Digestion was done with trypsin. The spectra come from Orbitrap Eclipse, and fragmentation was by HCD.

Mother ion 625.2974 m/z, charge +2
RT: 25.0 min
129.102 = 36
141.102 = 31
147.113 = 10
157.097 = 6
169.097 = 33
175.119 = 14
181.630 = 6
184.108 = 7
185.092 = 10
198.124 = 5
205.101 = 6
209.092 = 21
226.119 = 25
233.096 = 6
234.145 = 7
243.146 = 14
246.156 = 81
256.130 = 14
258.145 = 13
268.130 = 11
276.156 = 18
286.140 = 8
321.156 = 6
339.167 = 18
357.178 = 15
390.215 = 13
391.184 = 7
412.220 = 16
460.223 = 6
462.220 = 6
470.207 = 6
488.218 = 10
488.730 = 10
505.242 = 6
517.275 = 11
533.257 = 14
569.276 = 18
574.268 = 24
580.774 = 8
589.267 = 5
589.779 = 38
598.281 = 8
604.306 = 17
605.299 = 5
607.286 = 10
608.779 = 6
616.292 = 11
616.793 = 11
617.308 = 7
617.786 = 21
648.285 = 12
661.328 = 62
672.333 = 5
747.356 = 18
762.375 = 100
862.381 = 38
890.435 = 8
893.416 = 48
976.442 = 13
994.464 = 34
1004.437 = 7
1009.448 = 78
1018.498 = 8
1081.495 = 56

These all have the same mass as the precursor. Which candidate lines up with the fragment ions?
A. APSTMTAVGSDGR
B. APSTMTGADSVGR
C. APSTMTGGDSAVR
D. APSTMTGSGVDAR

Option D: APSTMTGSGVDAR. A count of matched b and y ions gives 12 for A, 14 for B, 13 for C and 16 for D.

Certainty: confident
Labelled peaks:
m/z 129.102: int GV-CO
m/z 141.102: a2
m/z 157.097: int GV
m/z 169.097: b2
m/z 175.119: y1
m/z 185.092: int PS
m/z 205.101: int TM-CO
m/z 233.096: int TM
m/z 246.156: y2
m/z 256.130: b3
m/z 268.130: int PST-H2O
m/z 286.140: int PST
m/z 339.167: b4-H2O
m/z 357.178: b4
m/z 460.223: a5
m/z 470.207: b5-H2O
m/z 488.218: b5
m/z 488.730: y10-H2O++
m/z 517.275: y5
m/z 580.774: y12-H2O++
m/z 589.267: b6
m/z 589.779: y12++
m/z 604.306: y6
m/z 616.292: prec-H2O++
m/z 616.793: prec-H2O++ iso1
m/z 661.328: y7
m/z 762.375: y8
m/z 893.416: y9
m/z 976.442: a11
m/z 994.464: y10
m/z 1004.437: b11
m/z 1081.495: y11